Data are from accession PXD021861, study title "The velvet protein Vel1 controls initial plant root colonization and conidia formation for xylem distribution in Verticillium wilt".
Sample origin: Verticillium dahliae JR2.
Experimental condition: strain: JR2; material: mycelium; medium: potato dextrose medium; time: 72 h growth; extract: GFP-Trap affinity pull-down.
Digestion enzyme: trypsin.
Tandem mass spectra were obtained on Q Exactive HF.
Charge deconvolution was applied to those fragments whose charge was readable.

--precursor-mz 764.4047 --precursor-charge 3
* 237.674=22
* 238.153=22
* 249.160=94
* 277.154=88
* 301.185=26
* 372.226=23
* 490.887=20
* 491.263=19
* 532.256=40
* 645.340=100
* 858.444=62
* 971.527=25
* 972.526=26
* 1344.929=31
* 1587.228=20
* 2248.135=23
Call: IYLSGGASSGVNTLLNVIC(+57.02)AGPK [90%]
Mods: carbamidomethylation on C19; Mass error: -3.0 ppm; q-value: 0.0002; Precursor neutral mass: 2290.192 Da; Residues whose order the peaks leave open: I1-Y2, L3-L14, N16-V17, G21-K23
Assignments: 645.340 -> y6 | 249.160 -> a2 | 277.154 -> b2 | 858.444 -> y8 | 532.256 -> y5 | 972.526 -> y9 iso1 | 301.185 -> y3 | 971.527 -> y9 | 372.226 -> y4